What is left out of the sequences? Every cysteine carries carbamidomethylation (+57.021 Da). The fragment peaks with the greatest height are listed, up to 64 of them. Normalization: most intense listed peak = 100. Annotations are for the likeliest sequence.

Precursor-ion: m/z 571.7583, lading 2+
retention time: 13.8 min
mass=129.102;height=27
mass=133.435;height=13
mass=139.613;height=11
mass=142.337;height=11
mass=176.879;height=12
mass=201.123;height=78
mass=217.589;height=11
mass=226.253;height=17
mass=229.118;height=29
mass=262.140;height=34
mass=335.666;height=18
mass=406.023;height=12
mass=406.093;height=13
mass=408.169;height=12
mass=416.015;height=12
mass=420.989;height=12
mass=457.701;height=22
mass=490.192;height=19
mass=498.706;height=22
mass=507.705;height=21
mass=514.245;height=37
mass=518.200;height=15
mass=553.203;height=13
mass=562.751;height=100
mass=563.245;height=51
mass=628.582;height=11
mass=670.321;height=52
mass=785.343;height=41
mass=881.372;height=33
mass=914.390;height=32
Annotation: 562.751 is parent-H2O^2, 201.123 is a2, 670.321 is y5, 563.245 is parent-NH3^2, 785.343 is y6, 514.245 is y8^2, 262.140 is y2, 881.372 is b7, 914.390 is y7, 229.118 is b2, 129.102 is y1-H2O, 457.701 is y7^2, 498.706 is b8^2, 490.192 is b8-NH3^2, 335.666 is y5^2
Suggested sequence: DLEDHRDDK 0.99
Mods: none
Molecular formula: C45H71N15O20
Theoretical neutral mass: 1141.5000 Da
Error: +1.8 ppm
Matched intensity: 75%
Cleavages seen: 6 of 8
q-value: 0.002
Taxon: Homo sapiens
Stretches of unproven order: H5-D7

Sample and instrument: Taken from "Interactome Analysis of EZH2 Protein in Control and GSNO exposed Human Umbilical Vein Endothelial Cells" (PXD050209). Biological source: Homo sapiens. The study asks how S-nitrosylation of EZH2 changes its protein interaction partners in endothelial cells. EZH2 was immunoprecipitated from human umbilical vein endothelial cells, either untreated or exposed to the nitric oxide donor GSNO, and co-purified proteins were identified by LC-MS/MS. The enzyme used for digestion was trypsin. Instrument: Orbitrap Exploris 240 (fragmentation by HCD).